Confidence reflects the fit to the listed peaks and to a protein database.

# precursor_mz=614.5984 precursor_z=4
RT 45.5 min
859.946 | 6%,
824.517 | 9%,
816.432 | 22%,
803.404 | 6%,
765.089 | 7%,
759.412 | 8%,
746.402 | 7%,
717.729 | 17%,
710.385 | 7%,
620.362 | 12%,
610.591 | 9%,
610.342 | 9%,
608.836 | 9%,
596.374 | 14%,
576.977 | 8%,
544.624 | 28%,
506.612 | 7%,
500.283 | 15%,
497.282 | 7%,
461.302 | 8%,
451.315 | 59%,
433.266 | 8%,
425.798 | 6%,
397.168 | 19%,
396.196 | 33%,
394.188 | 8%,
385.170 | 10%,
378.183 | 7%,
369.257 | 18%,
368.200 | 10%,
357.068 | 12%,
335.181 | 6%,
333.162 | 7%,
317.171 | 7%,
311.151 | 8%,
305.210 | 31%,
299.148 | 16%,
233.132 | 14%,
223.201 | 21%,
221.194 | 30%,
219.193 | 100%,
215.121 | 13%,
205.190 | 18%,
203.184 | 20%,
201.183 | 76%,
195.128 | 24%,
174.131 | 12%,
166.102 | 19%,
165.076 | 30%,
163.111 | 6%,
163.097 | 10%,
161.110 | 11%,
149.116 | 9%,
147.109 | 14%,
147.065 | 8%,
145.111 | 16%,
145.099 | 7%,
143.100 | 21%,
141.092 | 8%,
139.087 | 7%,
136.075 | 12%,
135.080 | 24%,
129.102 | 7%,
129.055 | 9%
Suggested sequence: no peptide assigned
Measured neutral mass: 2454.364 Da

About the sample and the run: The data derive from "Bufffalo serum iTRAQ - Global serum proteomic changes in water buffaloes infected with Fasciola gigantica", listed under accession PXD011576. The biological source of the sample is Bos taurus. Experimental condition: material: serum; extract: abundant protein depletion (ProteoMiner), tryptic peptides. The protease here was trypsin. Spectra were acquired by HCD fragmentation; the instrument was LTQ Orbitrap.